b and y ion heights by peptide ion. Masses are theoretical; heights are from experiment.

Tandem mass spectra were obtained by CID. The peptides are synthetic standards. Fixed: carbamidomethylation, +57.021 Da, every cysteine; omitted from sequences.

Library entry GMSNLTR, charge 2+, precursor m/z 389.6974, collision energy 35
175.1190|8.7 <y1>
189.0692|8.8 <b2>
252.1505|0.3 <y4^2>
276.1013|9.0 <b3>
276.1666|9.0 <y2>
295.6665|1.7 <y5^2>
361.1867|100.0 <y6^2>
390.1442|0.1 <b4>
503.2282|7.6 <b5>
503.2936|7.6 <y4>
590.3256|29.4 <y5>
604.2759|1.8 <b6>
721.3661|6.2 <y6>

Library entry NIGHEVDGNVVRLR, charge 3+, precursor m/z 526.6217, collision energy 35
175.1190|1.1 <y1>
211.6110|2.0 <b4^2>
228.1343|3.7 <b2>
272.1899|0.3 <y4^2>
276.1323|0.2 <b5^2>
285.1557|0.8 <b3>
288.2030|0.7 <y2>
383.1799|0.4 <b7^2>
407.2563|20.6 <y7^2>
411.6907|0.5 <b8^2>
422.2146|2.4 <b4>
464.7698|4.1 <y8^2>
468.7121|0.8 <b9^2>
514.3040|16.8 <y9^2>
518.2463|11.3 <b10^2>
543.3726|0.7 <y4>
551.2573|1.7 <b5>
567.7805|0.6 <b11^2>
578.8253|11.7 <y10^2>
642.4410|0.9 <y5>
645.8311|1.2 <b12^2>
647.3547|16.7 <y11^2>
650.3256|1.5 <b6>
675.8655|100.0 <y12^2>
702.3731|1.5 <b13^2>
732.4075|2.2 <y13^2>
756.4839|0.1 <y6>
765.3526|4.3 <b7>
813.5054|2.9 <y7>
822.3741|0.1 <b8>
928.5323|0.1 <y8>
936.4170|0.3 <b9>
1027.6007|0.1 <y9>
1035.4854|0.1 <b10>
1134.5538|0.1 <b11>

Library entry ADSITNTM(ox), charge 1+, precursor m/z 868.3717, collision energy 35
267.1009|10.7 <y2>
274.1034|0.3 <b3>
381.1439|26.9 <y3>
387.1874|2.8 <b4>
482.1915|77.8 <y4>
488.2351|9.6 <b5>
595.2756|15.7 <y5>
602.2780|33.6 <b6>
682.3076|24.3 <y6>
703.3257|100.0 <b7>
797.3345|4.1 <y7>

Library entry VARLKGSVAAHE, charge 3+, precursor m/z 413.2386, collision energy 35
143.0633|6.8 <y2^2>
148.0604|31.2 <y1>
164.1106|0.8 <b3^2>
171.1128|9.9 <b2>
214.1004|0.5 <y4^2>
220.6526|0.2 <b4^2>
285.1194|74.7 <y2>
307.1506|2.2 <y6^2>
327.2139|34.4 <b3>
335.6614|1.4 <y7^2>
356.1565|24.2 <y3>
399.7089|5.6 <y8^2>
406.2610|0.2 <b8^2>
427.1936|94.3 <y4>
440.2980|16.7 <b4>
441.7796|23.6 <b9^2>
456.2509|4.4 <y9^2>
477.2982|100.0 <b10^2>
526.2620|49.2 <y5>
534.3015|36.8 <y10^2>
568.3929|82.4 <b5>
569.8200|82.6 <y11^2>
613.2940|17.7 <y6>
625.4144|14.9 <b6>
670.3155|54.0 <y7>
712.4464|8.9 <b7>
798.4105|0.4 <y8>
811.5148|3.2 <b8>
882.5519|2.2 <b9>
911.4945|0.4 <y9>
953.5891|4.3 <b10>

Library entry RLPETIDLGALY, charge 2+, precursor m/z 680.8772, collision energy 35
270.1924|2.0 <b2>
295.1652|16.4 <y2>
366.2024|1.0 <y3>
367.2452|0.7 <b3>
413.2269|0.5 <b7^2>
423.2238|4.2 <y4>
469.7689|6.5 <b8^2>
496.2878|2.8 <b4>
498.2797|12.4 <b9^2>
533.7982|82.0 <b10^2>
536.3079|4.8 <y5>
590.3402|100.0 <b11^2>
597.3355|2.0 <b5>
651.3348|10.8 <y6>
710.4196|15.9 <b6>
764.4189|1.3 <y7>
825.4465|7.3 <b7>
865.4666|1.1 <y8>
938.5306|12.9 <b8>
994.5092|0.1 <y9>
995.5520|5.3 <b9>
1066.5891|59.0 <b10>
1091.5619|3.4 <y10>
1179.6732|5.6 <b11>
1204.6460|0.1 <y11>

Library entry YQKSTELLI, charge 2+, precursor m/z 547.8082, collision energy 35
245.1860|9.5 <y2>
254.1317|0.1 <b4^2>
292.1292|15.4 <b2>
358.2700|1.6 <y3>
369.1768|0.4 <b6^2>
402.2473|0.1 <y7^2>
420.2242|10.5 <b3>
425.7189|12.2 <b7^2>
466.2766|0.6 <y8^2>
482.2609|100.0 <b8^2>
487.3126|1.2 <y4>
507.2562|1.7 <b4>
588.3603|0.8 <y5>
608.3038|2.1 <b5>
675.3923|1.5 <y6>
737.3464|7.3 <b6>
803.4873|25.8 <y7>
850.4305|30.8 <b7>
931.5459|0.9 <y8>
963.5146|19.2 <b8>